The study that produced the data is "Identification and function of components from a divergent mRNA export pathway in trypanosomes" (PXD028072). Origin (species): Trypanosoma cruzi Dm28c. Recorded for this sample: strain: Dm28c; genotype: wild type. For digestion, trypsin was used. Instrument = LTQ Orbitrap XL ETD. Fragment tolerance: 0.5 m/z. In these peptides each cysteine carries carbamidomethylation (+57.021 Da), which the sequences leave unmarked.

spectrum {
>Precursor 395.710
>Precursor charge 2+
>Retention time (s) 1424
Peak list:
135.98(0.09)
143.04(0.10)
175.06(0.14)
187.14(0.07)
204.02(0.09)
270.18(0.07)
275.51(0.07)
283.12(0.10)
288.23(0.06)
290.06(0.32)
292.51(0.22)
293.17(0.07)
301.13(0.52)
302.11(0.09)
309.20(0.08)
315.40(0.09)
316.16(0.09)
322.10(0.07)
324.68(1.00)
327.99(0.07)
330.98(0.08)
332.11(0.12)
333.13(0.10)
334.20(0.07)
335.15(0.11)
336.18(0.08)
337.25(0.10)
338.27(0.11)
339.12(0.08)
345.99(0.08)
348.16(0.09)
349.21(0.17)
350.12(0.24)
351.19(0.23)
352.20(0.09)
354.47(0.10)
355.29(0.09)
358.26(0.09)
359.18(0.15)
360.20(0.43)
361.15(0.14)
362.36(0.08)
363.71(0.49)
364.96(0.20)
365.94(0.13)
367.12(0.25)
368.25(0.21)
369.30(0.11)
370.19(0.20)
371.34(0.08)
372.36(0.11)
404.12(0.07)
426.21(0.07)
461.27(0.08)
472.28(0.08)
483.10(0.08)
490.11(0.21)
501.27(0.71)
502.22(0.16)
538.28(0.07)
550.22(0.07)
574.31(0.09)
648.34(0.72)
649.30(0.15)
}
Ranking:
1. AAM(ox)LSPGK (confidence 0.99)
Monoisotopic mass: 789.4055 Da
Matched intensity: 46%
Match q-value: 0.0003
Protein: ATPase alpha subunit (TCDM_07023, V5AVB0)
Location: 343-350
Taxon: Trypanosoma cruzi
Observed mass: 789.405 Da
Peak labels: y6²⁺ 324.68, y6 648.34, y5 501.27, y3 301.13, y7²⁺ 360.20, b3 290.06, b5 490.11, y4-H2O 370.19, y5 13C 502.22, y6 13C 649.30, y3-H2O 283.12, b2 143.04, y2 204.02, b5-H2O 472.28, y2-NH3 187.14